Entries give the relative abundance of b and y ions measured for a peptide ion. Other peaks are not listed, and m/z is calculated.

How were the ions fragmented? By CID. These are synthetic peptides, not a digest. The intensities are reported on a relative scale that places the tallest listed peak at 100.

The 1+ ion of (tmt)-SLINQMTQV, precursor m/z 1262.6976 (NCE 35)
430.286 | 14 [b2+]; 543.370 | 28 [b3+]; 657.413 | 27 [b4+];
785.472 | 70 [b5+]; 833.419 | 1 [y7+]; 916.512 | 80 [b6+];
946.503 | 2 [y8+]; 1017.560 | 69 [b7+]; 1145.619 | 100 [b8+]

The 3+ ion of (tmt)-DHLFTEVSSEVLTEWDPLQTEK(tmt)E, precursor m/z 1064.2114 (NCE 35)
345.197 | 3 [b1+]; 482.256 | 3 [b2+]; 486.753 | 7 [b6++];
505.318 | 12 [y2+]; 536.287 | 10 [b7++]; 537.306 | 9 [y7++];
579.803 | 9 [b8++]; 594.819 | 1 [y8++]; 595.340 | 9 [b3+];
623.319 | 1 [b9++]; 634.361 | 10 [y3+]; 687.859 | 71 [y9++];
735.409 | 28 [y4+]; 737.375 | 75 [b11++]; 742.409 | 10 [b4+];
752.380 | 3 [y10++]; 793.917 | 41 [b12++]; 802.904 | 4 [y11++];
843.456 | 6 [b5+]; 844.441 | 31 [b13++]; 859.446 | 6 [y12++];
863.467 | 15 [y5+]; 908.980 | 47 [y13++]; 972.499 | 15 [b6+];
973.501 | 6 [y14++]; 976.551 | 7 [y6+]; 1002.002 | 78 [b15++];
1017.017 | 1 [y15++]; 1071.567 | 21 [b7+]; 1073.604 | 100 [y7+];
1108.042 | 4 [b17++]; 1158.599 | 7 [b8+]; 1164.583 | 16 [b18++];
1188.631 | 99 [y8+]; 1228.613 | 35 [b19++]; 1245.631 | 3 [b9+];
1279.137 | 12 [b20++]; 1343.658 | 16 [b21++]; 1374.710 | 88 [y9+];
1473.742 | 19 [b11+]; 1503.753 | 18 [y10+]; 1586.826 | 15 [b12+];
1604.801 | 15 [y11+]; 1687.874 | 1 [b13+]; 1717.885 | 4 [y12+];
1816.953 | 6 [y13+]

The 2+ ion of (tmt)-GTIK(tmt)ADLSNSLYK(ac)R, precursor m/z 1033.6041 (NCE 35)
345.224 | 3 [y2+]; 388.239 | 5 [b2+]; 501.323 | 7 [b3+];
508.288 | 2 [y3+]; 579.368 | 2 [b7++]; 604.817 | 4 [y10++];
621.372 | 8 [y4+]; 679.906 | 6 [b9++]; 708.404 | 11 [y5+];
723.422 | 14 [b10++]; 779.964 | 10 [b11++]; 783.446 | 14 [y11++];
822.447 | 9 [y6+]; 839.988 | 12 [y12++]; 858.581 | 27 [b4+];
861.496 | 17 [b12++]; 890.512 | 15 [y13++]; 909.479 | 23 [y7+];
929.618 | 18 [b5+]; 946.548 | 49 [b13++]; 1022.563 | 97 [y8+];
1044.645 | 100 [b6+]; 1137.590 | 20 [y9+]; 1157.729 | 10 [b7+];
1208.627 | 26 [y10+]; 1244.761 | 6 [b8+]; 1358.804 | 7 [b9+];
1445.836 | 5 [b10+]; 1558.921 | 8 [b11+]; 1565.885 | 13 [y11+];
1678.969 | 4 [y12+]; 1721.984 | 7 [b12+]; 1780.017 | 3 [y13+];
1892.089 | 15 [b13+]

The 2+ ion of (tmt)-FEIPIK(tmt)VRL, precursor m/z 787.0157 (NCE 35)
288.203 | 1 [y2+]; 377.239 | 16 [b1+]; 387.271 | 2 [y3+];
477.837 | 20 [y6++]; 506.281 | 83 [b2+]; 534.379 | 13 [y7++];
593.884 | 5 [b6++]; 598.900 | 1 [y8++]; 619.365 | 44 [b3+];
643.418 | 6 [b7++]; 716.418 | 2 [b4+]; 721.468 | 29 [b8++];
744.529 | 5 [y4+]; 829.502 | 3 [b5+]; 857.613 | 2 [y5+];
954.666 | 100 [y6+]; 1067.750 | 39 [y7+]; 1186.760 | 3 [b6+];
1196.793 | 22 [y8+]; 1285.828 | 4 [b7+]

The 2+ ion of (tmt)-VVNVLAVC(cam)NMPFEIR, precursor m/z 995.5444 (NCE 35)
288.203 | 11 [y2+]; 329.239 | 25 [b1+]; 417.246 | 4 [y3+];
428.307 | 27 [b2+]; 542.350 | 78 [b3+]; 618.797 | 3 [y10++];
641.418 | 84 [b4+]; 661.367 | 68 [y5+]; 675.339 | 2 [y11++];
724.873 | 5 [y12++]; 754.502 | 98 [b5+]; 781.895 | 5 [y13++];
792.407 | 28 [y6+]; 825.540 | 100 [b6+]; 906.450 | 35 [y7+];
924.608 | 86 [b7+]; 1066.481 | 83 [y8+]; 1084.639 | 31 [b8+];
1165.549 | 69 [y9+]; 1198.682 | 26 [b9+]; 1236.586 | 90 [y10+];
1329.722 | 41 [b10+]; 1349.670 | 78 [y11+]; 1448.739 | 20 [y12+];
1562.782 | 29 [y13+]; 1573.843 | 8 [b12+]; 1661.850 | 53 [y14+];
1702.886 | 20 [b13+]; 1815.970 | 10 [b14+]

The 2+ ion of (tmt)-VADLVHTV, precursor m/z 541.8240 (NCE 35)
219.134 | 2 [y2+]; 329.239 | 1 [b1+]; 356.193 | 13 [y3+];
400.276 | 5 [b2+]; 432.761 | 53 [b6++]; 455.261 | 3 [y4+];
483.285 | 100 [b7++]; 515.303 | 21 [b3+]; 568.345 | 10 [y5+];
628.387 | 5 [b4+]; 727.455 | 49 [b5+]; 864.514 | 5 [b6+]

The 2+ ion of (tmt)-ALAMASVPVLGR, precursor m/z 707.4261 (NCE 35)
232.140 | 3 [y2+]; 301.207 | 64 [b1+]; 345.224 | 4 [y3+];
414.291 | 73 [b2+]; 444.293 | 2 [y4+]; 485.328 | 84 [b3+];
541.346 | 62 [y5+]; 616.369 | 60 [b4+]; 640.414 | 19 [y6+];
687.406 | 48 [b5+]; 727.446 | 48 [y7+]; 774.438 | 57 [b6+];
798.483 | 73 [y8+]; 873.507 | 43 [b7+]; 929.524 | 86 [y9+];
970.559 | 2 [b8+]; 1000.561 | 100 [y10+]; 1069.628 | 13 [b9+];
1113.645 | 69 [y11+]; 1182.712 | 4 [b10+]; 1239.733 | 6 [b11+]

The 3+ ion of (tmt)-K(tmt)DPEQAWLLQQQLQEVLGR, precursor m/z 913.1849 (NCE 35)
345.224 | 12 [y3+]; 351.731 | 74 [b2++]; 400.258 | 4 [b3++];
444.293 | 11 [y4+]; 464.779 | 13 [b4++]; 471.772 | 5 [y8++];
528.808 | 18 [b5++]; 564.327 | 50 [b6++]; 573.336 | 26 [y5+];
587.428 | 9 [b1+]; 599.831 | 8 [y10++]; 656.373 | 18 [y11++];
657.366 | 68 [b7++]; 701.394 | 29 [y6+]; 702.455 | 39 [b2+];
712.915 | 8 [y12++]; 713.908 | 75 [b8++]; 770.450 | 100 [b9++];
799.508 | 8 [b3+]; 805.954 | 16 [y13++]; 814.478 | 37 [y7+];
834.480 | 89 [b10++]; 841.473 | 24 [y14++]; 898.509 | 63 [b11++];
905.502 | 5 [y15++]; 928.550 | 14 [b4+]; 942.537 | 46 [y8+];
962.538 | 34 [b12++]; 1019.080 | 32 [b13++]; 1056.609 | 7 [b5+];
1070.595 | 41 [y9+]; 1076.063 | 9 [y18++]; 1083.110 | 43 [b14++];
1127.646 | 14 [b6+]; 1147.631 | 45 [b15++]; 1197.165 | 74 [b16++];
1198.654 | 42 [y10+]; 1253.707 | 83 [b17++]; 1282.218 | 26 [b18++];
1311.738 | 51 [y11+]; 1313.725 | 14 [b7+]; 1424.822 | 18 [y12+];
1426.809 | 12 [b8+]; 1539.894 | 11 [b9+]; 1610.901 | 5 [y13+];
1667.952 | 13 [b10+]; 1681.938 | 4 [y14+]; 1809.997 | 1 [y15+]

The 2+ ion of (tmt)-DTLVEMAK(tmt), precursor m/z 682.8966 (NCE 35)
345.197 | 45 [b1+]; 376.276 | 43 [y1+]; 403.736 | 1 [y5++];
446.245 | 44 [b2+]; 447.313 | 51 [y2+]; 559.329 | 82 [b3+];
578.353 | 85 [y3+]; 658.397 | 55 [b4+]; 707.396 | 100 [y4+];
787.440 | 88 [b5+]; 806.464 | 83 [y5+]; 918.480 | 41 [b6+];
919.548 | 53 [y6+]; 989.518 | 34 [b7+]; 1020.596 | 51 [y7+]